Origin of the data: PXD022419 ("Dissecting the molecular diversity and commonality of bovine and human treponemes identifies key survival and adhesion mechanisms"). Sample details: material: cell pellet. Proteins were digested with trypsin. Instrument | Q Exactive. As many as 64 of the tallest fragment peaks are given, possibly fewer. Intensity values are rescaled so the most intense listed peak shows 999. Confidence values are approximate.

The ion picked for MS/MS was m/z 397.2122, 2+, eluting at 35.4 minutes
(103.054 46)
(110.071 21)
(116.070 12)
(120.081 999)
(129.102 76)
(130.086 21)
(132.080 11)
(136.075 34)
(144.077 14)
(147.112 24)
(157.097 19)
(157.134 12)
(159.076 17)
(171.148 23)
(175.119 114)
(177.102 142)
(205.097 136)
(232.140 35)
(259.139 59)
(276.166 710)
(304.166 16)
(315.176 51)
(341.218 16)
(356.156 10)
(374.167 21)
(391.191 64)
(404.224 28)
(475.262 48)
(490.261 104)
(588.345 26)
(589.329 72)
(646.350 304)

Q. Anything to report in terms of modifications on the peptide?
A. None.

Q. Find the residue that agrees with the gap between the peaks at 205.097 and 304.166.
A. Subtraction gives 99.069, which matches the residue mass of valine (V) (99.068).

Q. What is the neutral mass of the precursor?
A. Taking the proton mass 1.00728 off the m/z and then multiplying by 2 gives 792.410 Da.

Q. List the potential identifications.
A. FGVVDTR
Match probability: 99%

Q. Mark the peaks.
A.
175.119 → y1 +R
276.166 → y2 +T
391.191 → y3 +D
490.261 → y4 +V
589.329 → y5 +V
646.350 → y6 +G
205.097 → b2 +FG
304.166 → b3 +V
259.139 → y2-NH3
374.167 → y3-NH3
177.102 → a2
129.102 → int. GV-CO
157.097 → int. GV
120.081 → imm F